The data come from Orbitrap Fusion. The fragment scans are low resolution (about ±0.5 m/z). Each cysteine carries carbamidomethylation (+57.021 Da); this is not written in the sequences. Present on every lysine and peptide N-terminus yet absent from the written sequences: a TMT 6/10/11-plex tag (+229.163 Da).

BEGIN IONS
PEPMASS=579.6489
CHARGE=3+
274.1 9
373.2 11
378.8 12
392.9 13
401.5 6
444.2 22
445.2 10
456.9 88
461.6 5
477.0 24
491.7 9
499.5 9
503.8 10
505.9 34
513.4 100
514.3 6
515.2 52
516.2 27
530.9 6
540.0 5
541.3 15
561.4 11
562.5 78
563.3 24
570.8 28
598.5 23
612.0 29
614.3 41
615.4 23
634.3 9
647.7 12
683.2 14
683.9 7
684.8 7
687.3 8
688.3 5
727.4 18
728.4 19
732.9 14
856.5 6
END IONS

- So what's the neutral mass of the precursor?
  The neutral mass is 1735.925 Da, from (m/z − 1.00728) × 3.

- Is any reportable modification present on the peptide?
  Modified: yes (oxidation on M3 and phosphorylation on S5).

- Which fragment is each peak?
  274.1 y2 +VR | 373.2 y3 +V | 444.2 y4 +A | 515.2 y5 +A | 614.3 y6 +V | 727.4 y7 +L | 477.0 y9²⁺ +PQ | 561.4 b3 +ALM[Oxidation] | 505.9 b7²⁺ | 562.5 b8²⁺ +L | 612.0 b9²⁺ +V | 540.0 y11-H3PO4²⁺ | 687.3 b5-H3PO4 | 456.9 b7-H3PO4²⁺ | 513.4 b8-H3PO4²⁺ | 598.5 b10-H3PO4²⁺ | 634.3 b11-H3PO4²⁺ | 683.9 b12-H3PO4²⁺ | 732.9 b13-H3PO4²⁺ or b12²⁺

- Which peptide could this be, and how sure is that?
  ALM[Oxidation]GS[Phospho]PQLVAAVVR
Estimated probability: 0.99
Competing matches: none in contention

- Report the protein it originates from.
  Junction plakoglobin (JUP, P14923), residues 178 to 191.

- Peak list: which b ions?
  b3, b7, b8 and b9.

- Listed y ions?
  y2, y3, y4, y5, y6, y7 and y9.